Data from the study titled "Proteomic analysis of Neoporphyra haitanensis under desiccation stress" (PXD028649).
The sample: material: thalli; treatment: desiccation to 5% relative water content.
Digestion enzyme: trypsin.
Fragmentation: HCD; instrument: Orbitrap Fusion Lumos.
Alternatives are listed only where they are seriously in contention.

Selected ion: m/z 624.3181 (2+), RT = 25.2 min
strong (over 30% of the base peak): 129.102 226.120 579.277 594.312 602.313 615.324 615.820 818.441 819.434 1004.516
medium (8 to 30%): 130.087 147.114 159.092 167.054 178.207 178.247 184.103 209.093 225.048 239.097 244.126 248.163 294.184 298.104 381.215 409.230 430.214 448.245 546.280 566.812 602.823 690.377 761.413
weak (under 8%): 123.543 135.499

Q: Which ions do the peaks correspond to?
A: [(147.114, "y(1) +K"), (248.163, "y(2) +T"), (448.245, "y(4) +EA"), (690.377, "y(6) +LE"), (761.413, "y(7) +A"), (381.215, "y(7)++"), (818.441, "y(8) +G"), (1004.516, "y(9) +W"), (566.812, "y(10)++ +K"), (430.214, "b(3) +DKW"), (130.087, "y(1)-NH3"), (226.120, "b(2)-H2O"), (615.324, "p-H2O++"), (615.820, "p-NH3++"), (159.092, "imm. W")]

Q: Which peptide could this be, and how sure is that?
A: DKWGALEEATK (secure, 99%)

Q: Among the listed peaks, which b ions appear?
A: b3.